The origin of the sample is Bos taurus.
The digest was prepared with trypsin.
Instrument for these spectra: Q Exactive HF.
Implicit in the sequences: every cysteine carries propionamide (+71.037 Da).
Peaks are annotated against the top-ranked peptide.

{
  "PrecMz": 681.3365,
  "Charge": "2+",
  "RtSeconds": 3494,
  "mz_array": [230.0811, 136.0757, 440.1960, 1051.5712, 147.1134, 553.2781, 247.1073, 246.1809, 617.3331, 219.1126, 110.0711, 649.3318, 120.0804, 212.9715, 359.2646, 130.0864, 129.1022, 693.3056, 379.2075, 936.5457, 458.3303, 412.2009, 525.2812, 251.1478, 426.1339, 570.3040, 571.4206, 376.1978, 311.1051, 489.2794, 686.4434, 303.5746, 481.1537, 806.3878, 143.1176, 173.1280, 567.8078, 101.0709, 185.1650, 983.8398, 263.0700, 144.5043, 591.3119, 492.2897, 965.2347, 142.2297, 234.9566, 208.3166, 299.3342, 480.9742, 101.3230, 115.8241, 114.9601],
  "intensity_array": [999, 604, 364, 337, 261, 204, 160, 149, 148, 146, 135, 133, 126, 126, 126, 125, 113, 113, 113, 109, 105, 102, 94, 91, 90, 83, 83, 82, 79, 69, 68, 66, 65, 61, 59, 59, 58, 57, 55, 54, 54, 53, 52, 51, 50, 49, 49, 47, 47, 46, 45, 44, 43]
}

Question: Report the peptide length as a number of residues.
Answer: Its length is 11 residues.

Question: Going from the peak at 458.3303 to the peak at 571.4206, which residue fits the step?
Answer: The distance between the peaks is 113.0903, which fits the residue mass of leucine or isoleucine (L/I), 113.0841.

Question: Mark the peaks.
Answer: 147.1134 y1, 246.1809 y2, 359.2646 y3, 458.3303 y4, 571.4206 y5, 686.4434 y6, 936.5457 y8, 1051.5712 y9, 311.1051 b2, 426.1339 b3, 129.1022 y1-H2O, 130.0864 y1-NH3, 247.1073 b2-CH4SO, 481.1537 int(DSYD), 136.0757 immonium Y

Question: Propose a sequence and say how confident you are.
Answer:
#1 YM(+15.99)DSYDIVLVK	very high

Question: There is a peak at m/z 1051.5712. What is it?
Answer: The signal at m/z 1051.5712 is annotated y9: the last 9 residues (DSYDIVLVK), charge 1+.

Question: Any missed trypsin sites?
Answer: Missed cleavages: none.

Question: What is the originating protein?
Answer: 5'-nucleotidase (LOC534181, A0A3Q1MUV7), residues 337 to 347; the same sequence is also encoded elsewhere (other genes: 1).